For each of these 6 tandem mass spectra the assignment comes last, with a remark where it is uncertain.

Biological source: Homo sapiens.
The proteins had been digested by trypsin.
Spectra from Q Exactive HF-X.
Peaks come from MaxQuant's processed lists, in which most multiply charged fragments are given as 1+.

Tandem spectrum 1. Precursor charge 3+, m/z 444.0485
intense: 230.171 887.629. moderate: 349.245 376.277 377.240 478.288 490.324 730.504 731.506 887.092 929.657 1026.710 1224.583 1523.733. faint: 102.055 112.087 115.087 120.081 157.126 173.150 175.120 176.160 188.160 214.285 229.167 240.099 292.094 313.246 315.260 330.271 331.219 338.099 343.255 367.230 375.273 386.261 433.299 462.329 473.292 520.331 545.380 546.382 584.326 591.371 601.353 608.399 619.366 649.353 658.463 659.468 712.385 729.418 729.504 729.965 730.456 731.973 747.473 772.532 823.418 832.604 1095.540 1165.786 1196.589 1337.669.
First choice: unknown

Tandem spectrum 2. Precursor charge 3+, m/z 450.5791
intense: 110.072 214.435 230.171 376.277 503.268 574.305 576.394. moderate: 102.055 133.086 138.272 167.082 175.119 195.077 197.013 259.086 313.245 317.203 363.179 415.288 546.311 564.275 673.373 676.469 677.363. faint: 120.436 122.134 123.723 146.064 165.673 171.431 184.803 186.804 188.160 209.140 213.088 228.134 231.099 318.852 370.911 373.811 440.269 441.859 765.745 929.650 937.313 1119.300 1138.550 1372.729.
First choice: (tmt)-SGEAVISNTSR
Estimated probability: 90%
Mods: a TMT 6/10/11-plex tag on the N-terminus
Molecular formula: C52[13C]4H97N16[15N]O21
Bonds covered: 6 of 10
Annotated peaks: immonium E 102.055, y1 175.119, whole tag 230.171, b1 317.203, b3 503.268, a4 546.311, y5 564.275, b4 574.305, b5 673.373, y6 677.363

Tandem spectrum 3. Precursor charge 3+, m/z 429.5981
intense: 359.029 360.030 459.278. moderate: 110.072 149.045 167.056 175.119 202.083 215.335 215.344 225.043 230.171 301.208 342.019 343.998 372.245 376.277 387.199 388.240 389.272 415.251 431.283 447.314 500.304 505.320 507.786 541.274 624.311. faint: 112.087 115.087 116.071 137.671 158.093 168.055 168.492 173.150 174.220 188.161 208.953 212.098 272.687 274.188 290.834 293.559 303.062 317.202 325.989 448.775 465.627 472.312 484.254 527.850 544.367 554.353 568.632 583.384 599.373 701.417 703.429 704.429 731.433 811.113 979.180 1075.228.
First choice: no reliable match

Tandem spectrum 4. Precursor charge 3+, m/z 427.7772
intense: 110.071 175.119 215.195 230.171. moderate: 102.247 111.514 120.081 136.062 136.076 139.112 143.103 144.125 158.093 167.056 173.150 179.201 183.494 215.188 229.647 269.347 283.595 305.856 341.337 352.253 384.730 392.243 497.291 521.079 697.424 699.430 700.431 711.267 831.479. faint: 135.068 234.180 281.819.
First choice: no reliable match

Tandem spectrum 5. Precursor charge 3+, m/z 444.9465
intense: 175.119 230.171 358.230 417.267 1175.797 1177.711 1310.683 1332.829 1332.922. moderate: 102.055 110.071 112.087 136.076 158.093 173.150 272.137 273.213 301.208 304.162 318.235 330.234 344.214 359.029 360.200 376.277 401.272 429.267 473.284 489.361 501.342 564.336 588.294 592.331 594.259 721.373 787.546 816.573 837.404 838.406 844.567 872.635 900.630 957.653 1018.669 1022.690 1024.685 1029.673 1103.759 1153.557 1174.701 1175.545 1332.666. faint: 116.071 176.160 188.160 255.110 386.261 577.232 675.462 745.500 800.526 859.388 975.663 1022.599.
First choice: (tmt)-LK(tmt)SIEER
Estimated probability: 50%
Alternative assignments: (tmt)-LK(tmt)SLEER (5%); none of these (45%)
Annotated peaks for the leading candidate: immonium E 102.055, immonium R-NH3 112.087, y1-NH3 158.093, y1 175.119, whole tag 230.171, y2 304.162, b3 787.546, a4 872.635, b4 900.630, b5 1029.673, parent 1332.829

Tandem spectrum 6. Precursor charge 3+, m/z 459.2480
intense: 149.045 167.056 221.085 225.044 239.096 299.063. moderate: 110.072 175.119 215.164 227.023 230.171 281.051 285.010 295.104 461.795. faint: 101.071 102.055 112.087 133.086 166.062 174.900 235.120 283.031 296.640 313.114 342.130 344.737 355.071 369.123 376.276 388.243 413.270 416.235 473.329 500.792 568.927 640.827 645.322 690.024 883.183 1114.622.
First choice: not identified